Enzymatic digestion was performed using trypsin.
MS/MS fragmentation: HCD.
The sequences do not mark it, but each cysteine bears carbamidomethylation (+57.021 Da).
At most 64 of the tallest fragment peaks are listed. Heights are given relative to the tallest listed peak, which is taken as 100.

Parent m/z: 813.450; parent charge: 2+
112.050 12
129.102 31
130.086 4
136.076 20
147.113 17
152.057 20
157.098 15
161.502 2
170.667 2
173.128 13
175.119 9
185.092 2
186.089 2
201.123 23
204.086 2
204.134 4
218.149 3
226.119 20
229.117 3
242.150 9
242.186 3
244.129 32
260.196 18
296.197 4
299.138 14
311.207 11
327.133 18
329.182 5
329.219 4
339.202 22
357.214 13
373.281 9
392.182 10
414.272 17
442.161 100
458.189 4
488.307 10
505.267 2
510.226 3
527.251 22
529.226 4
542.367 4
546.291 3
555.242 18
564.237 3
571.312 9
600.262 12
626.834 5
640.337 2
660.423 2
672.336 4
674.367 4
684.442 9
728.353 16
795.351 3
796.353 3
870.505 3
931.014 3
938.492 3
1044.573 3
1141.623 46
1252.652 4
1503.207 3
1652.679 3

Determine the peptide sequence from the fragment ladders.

Precursor m/z = 813.450, charge = 2+, neutral mass = 1624.885 Da.

y series, read from the C-terminus, beginning at water plus a proton (19.018):
y1 147.113: +128.095 = K
y2 204.134: +57.021 = G
y4 414.272: +210.138 = a gap (could be L/I + P, in either order)
y5 542.367: +128.095 = K
y7 684.442: +142.075 = a gap consistent with A + A
y? 870.505: +186.063 = a gap (could be W, or A + D, or E + G, in either order)
y? 1044.573: +174.068 = a gap consistent with S + S
y? 1141.623: +97.050 = P
Step from the final y ion to the whole peptide (MH+): 484.27 = residues not identified by this step

b series from the N-terminal end, starting value H+ (1.007):
b? 157.098: +156.091 = a gap (could be R, or G + V, in either order)
b? 244.129: +87.031 = S
b? 357.214: +113.085 = L/I

Between the cleavages of b 357.214 and y 1141.623, by the precursor mass: 128.06 = Q

Together the steps give (156.091 Da)SLQP(174.068 Da)(186.063 Da)(142.075 Da)K(210.138 Da)GK, with each open stretch written as its mass. Leu and Ile weigh the same, so both are written L.

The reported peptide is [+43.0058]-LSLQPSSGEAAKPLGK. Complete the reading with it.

156.091: [+43.0058]-L, 156.090 by calculation
174.068: SS, 174.064 by calculation
186.063: GE, 186.064 by calculation
142.075: AA, 142.074 by calculation
210.138: PL, 210.137 by calculation
Total: 1624.878 Da calculated, 1624.885 Da from the precursor.

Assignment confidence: very strong, 99%
Ions assigned:
129.102 → a(1)
130.086 → y(1)-NH3
147.113 → y(1)
157.098 → b(1)
204.134 → y(2)
226.119 → b(2)-H2O
244.129 → b(2)
329.182 → SLQ internal
329.219 → a(3)
339.202 → b(3)-H2O
357.214 → b(3)
414.272 → y(4)
458.189 → PSSGE internal
529.226 → PSSGEA internal
542.367 → y(5)
571.312 → y(12) 2+
626.834 → y(13)-NH3 2+
684.442 → y(7)
870.505 → y(9)
1044.573 → y(11)
1141.623 → y(12)
1252.652 → y(13)-NH3